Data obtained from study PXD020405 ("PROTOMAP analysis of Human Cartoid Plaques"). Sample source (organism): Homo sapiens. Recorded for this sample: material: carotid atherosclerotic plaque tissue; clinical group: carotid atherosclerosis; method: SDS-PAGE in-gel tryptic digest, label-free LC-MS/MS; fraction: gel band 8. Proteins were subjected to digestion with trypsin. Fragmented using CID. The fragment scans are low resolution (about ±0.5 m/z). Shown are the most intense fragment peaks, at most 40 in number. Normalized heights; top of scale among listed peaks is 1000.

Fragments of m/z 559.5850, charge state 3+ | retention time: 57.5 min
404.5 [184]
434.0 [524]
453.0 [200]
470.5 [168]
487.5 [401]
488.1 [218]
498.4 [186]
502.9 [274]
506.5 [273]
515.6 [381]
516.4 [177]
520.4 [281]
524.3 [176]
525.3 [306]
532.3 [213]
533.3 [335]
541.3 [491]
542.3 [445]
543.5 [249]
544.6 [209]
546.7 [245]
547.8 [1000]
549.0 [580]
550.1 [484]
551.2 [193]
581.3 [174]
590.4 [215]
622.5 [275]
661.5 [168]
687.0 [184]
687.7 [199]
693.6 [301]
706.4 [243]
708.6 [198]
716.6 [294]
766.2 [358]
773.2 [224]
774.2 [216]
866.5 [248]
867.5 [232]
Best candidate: YKAAFTEC[Carbamidomethyl]C[Propionamide]QAADK, 90%
Theoretical neutral mass: 1675.7334 Da; Matched intensity: 23%; Cleavages seen: 9 of 13; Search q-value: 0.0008; Source protein: Albumin (ALB, P02768); Protein positions: 185-198; Species: Homo sapiens
Ions assigned: y5 (532.3) | y6 (706.4) | y7 (866.5) | y7 2+ (434.0) | y8 2+ (498.4) | y10 2+ (622.5) | y12 2+ (693.6) | b5 (581.3) | b12 2+ (708.6) | b13 2+ (766.2)